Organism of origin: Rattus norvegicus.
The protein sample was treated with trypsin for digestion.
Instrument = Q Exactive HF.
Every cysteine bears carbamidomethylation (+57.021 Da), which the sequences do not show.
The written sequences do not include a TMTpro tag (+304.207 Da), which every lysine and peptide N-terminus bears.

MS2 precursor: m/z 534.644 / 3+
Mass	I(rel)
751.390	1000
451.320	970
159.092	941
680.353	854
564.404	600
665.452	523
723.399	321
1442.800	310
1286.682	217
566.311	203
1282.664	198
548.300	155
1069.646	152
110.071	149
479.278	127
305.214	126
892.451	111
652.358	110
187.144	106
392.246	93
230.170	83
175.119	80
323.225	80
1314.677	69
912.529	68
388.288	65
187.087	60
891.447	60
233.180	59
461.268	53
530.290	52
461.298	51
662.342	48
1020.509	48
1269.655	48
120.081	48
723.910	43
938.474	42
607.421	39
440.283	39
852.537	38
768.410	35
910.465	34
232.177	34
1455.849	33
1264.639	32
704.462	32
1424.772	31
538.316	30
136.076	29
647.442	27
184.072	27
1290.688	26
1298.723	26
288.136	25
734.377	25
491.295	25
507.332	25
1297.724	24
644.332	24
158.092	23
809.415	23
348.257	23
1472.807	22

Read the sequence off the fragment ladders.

The precursor has m/z 534.644 and charge 3+, which gives a neutral mass of 1600.910 Da.

From the C-terminus, the y series, with water plus one proton (19.018) as its origin:
y1 451.320: +432.302 = K(+304.21)
y2 564.404: +113.084 = L/I
y3 665.452: +101.048 = T
MH+ minus the last y ion: 936.47 = a stretch that the mass alone does not identify

Starting from a proton (1.007), the b series reads from the N-terminus:
b1 392.246: +391.239 = S with the terminal +304.21
b2 479.278: +87.032 = S
b3 566.311: +87.033 = S
b4 680.353: +114.042 = N
b5 751.390: +71.037 = A

Given the precursor mass, the b ion at 751.390 and the y ion at 665.452 break bonds that are 186.08 apart: W

Match: SSSNAWTLK, calculated mass 1600.907 Da. The mass differences alone cannot distinguish L from I.

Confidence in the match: secure, 99%
Peak labels: 451.32 y(1), 564.40 y(2), 665.45 y(3), 392.25 b(1), 479.28 b(2), 566.31 b(3), 680.35 b(4), 751.39 b(5), 647.44 y(3)-H2O, 461.27 b(2)-H2O, 548.30 b(3)-H2O, 662.34 b(4)-H2O, 1020.51 b(7)-H2O, 538.32 a(3), 652.36 a(4), 723.40 a(5), 288.14 int WT, 159.09 immonium W, 305.21 intact tag